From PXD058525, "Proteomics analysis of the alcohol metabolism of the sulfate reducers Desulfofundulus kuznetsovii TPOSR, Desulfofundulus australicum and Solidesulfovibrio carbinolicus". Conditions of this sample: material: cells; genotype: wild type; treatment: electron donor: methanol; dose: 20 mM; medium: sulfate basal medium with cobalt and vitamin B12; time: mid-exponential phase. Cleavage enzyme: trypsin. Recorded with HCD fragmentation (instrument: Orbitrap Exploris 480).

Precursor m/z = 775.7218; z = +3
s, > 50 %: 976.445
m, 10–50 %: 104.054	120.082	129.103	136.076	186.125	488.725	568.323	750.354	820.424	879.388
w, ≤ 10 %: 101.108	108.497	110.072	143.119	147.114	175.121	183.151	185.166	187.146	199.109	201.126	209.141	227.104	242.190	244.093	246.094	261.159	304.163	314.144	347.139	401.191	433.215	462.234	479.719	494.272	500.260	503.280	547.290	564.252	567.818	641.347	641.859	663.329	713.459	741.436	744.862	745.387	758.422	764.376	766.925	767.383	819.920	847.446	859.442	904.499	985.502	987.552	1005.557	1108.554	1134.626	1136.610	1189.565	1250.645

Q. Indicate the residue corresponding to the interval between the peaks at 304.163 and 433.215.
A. Difference 129.052, in line with glutamate (E) (residue mass 129.043).

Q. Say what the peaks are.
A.
175.12: y1
304.16: y2
433.22: y3
564.25: y4
663.33: y5
750.35: y6
879.39: y7
976.45: y8
488.73: y8++
1189.57: y10
242.19: b2
741.44: b7
904.50: b8
1005.56: b9
503.28: b9++
1136.61: b10
1250.65: b11
479.72: y8-H2O++
987.55: b9-H2O
494.27: b9-H2O++
101.11: a1
199.11: int PT
227.10: int PE
246.09: int MN
347.14: int TMN
401.19: int PTAM
500.26: int PTAMV
104.05: immonium M
136.08: immonium Y

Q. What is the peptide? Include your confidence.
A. KIPTAMVYTMNVPESVMEER - secure